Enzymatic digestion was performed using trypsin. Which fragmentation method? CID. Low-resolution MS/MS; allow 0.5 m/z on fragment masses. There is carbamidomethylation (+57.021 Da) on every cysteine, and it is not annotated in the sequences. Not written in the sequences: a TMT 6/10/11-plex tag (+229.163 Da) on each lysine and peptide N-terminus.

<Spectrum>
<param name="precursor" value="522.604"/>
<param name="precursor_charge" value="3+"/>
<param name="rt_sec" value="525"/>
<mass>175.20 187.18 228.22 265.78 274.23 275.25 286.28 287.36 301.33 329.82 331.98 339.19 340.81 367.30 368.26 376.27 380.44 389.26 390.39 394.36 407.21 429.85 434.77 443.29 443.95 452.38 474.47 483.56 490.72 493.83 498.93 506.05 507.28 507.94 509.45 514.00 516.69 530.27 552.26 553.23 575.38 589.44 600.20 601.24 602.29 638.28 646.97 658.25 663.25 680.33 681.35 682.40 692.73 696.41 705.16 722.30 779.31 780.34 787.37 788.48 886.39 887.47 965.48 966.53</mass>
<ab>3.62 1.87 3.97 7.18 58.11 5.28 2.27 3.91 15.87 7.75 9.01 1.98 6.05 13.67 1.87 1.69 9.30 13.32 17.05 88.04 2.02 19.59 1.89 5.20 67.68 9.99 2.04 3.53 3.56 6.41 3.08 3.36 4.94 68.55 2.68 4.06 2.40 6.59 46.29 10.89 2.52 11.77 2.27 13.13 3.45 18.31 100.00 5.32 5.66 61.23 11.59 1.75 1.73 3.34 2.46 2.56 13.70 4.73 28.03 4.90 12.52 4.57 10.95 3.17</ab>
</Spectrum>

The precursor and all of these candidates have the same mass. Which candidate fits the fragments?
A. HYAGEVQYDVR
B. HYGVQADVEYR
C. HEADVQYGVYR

Choose A, HYAGEVQYDVR. Matched fragment ions of the b and y series: 26 for A, 11 for B and 6 for C.

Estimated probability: 0.99
Assigned peaks:
175.20  y1
274.23  y2
389.26  y3
552.26  y4
680.33  y5
340.81  y5²⁺
779.31  y6
390.39  y6²⁺
965.48  y8
600.20  y10²⁺
367.30  b1
530.27  b2
265.78  b2²⁺
601.24  b3
301.33  b3²⁺
658.25  b4
329.82  b4²⁺
787.37  b5
394.36  b5²⁺
886.39  b6
443.95  b6²⁺
507.94  b7²⁺
589.44  b8²⁺
646.97  b9²⁺
696.41  b10²⁺
638.28  b9-NH3²⁺ or b9-H2O²⁺
368.26  b1 isotope
553.23  y4 isotope
602.29  b3 isotope
681.35  y5 isotope
780.34  y6 isotope
788.48  b5 isotope
887.47  b6 isotope
966.53  y8 isotope